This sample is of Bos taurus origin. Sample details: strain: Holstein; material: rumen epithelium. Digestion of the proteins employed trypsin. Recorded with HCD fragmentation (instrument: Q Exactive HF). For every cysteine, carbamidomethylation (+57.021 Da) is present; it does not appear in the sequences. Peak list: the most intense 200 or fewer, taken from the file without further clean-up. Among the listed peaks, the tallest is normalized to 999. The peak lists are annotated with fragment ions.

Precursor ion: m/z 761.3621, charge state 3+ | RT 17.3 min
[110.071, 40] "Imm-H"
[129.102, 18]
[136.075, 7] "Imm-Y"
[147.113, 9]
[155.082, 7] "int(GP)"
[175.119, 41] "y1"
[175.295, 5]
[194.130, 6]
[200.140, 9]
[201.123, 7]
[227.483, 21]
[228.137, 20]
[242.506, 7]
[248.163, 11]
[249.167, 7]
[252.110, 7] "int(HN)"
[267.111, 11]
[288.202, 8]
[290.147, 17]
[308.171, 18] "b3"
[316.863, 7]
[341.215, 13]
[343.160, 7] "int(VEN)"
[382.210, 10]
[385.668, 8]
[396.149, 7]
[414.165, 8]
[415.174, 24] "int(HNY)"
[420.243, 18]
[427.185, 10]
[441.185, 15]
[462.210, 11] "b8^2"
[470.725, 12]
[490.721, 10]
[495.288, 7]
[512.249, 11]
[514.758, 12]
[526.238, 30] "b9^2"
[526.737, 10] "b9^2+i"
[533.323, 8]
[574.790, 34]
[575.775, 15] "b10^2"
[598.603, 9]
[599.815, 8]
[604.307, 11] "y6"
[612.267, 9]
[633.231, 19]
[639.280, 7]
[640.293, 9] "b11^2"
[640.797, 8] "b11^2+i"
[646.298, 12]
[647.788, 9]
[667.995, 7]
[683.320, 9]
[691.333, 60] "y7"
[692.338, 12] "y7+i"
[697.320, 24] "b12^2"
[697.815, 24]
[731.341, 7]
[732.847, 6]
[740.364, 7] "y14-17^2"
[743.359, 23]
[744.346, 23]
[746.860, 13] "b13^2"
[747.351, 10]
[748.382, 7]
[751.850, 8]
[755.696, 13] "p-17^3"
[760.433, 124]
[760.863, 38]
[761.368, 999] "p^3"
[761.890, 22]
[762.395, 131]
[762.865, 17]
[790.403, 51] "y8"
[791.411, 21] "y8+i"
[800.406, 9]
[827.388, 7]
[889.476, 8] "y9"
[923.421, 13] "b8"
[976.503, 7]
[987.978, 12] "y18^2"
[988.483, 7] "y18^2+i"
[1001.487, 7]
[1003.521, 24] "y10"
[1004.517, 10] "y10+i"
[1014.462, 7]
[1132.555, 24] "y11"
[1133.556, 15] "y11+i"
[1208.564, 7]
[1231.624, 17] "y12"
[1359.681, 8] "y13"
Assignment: VAHNYNSHQVENVVSSSGPTR
ID confidence: fairly confident, 90%
Other possibilities: none in contention
Elemental formula: C95H148N32O34
Precursor error: -8.4 ppm
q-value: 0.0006
From protein: Laminin subunit beta 3 (LAMB3, F1MMK1)
Residues whose order the peaks leave open: V1-H3, N4-H8, S16-T20